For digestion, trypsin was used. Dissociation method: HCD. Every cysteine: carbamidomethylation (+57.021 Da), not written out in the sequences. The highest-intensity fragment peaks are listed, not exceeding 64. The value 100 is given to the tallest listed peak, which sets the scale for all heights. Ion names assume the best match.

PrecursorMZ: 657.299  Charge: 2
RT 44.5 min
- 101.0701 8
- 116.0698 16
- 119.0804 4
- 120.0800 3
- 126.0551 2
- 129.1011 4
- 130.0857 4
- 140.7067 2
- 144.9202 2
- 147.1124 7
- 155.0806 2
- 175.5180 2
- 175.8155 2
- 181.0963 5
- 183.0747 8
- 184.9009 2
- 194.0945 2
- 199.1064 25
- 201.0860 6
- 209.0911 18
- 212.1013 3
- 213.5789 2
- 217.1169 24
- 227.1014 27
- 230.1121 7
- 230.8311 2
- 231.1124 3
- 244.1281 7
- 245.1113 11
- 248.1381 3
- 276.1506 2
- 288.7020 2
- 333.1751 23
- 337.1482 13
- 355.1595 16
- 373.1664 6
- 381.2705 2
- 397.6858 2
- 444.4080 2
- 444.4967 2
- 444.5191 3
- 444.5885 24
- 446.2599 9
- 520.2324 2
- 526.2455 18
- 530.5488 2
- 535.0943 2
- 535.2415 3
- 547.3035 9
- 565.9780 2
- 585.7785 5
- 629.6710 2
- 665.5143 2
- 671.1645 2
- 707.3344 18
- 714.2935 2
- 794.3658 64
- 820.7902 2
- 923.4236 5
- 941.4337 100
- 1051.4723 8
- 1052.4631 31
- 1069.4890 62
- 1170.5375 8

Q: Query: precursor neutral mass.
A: 1312.583 Da [(m/z − 1.00728) × 2].

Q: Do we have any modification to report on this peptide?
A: Yes, list acetylation on the N-terminus.

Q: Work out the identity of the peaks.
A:
  147.1124 y1 +K
  276.1506 y2 +E
  333.1751 y3 +G
  446.2599 y4 +L
  547.3035 y5 +T
  707.3344 y6 +C
  794.3658 y7 +S
  397.6858 y7++
  941.4337 y8 +F
  1069.4890 y9 +Q
  535.2415 y9++
  1170.5375 y10 +T
  585.7785 y10++
  245.1113 b2 +[Acetyl]-TT
  373.1664 b3 +Q
  520.2324 b4 +F
  129.1011 y1-H2O
  130.0857 y1-NH3
  923.4236 y8-H2O
  1051.4723 y9-H2O
  1052.4631 y9-NH3
  526.2455 y9-H2O++
  227.1014 b2-H2O
  355.1595 b3-H2O
  116.0698 a1
  217.1169 a2
  212.1013 int TQ-H2O
  230.1121 int TQ
  101.0701 imm. Q
  120.0800 imm. F

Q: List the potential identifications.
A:
- [Acetyl]-TTQFSCTLGEK (confidence 99%)

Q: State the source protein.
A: Fatty acid-binding protein 5 (FABP5, Q01469), residues 62 to 72.

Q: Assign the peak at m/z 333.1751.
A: Ion y3 is the peak at m/z 333.1751: the last 3 residues (GEK), charge 1+.

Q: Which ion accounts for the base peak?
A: What appears at m/z 941.4337 is y8, namely the last 8 residues (FSCTLGEK), charge 1+.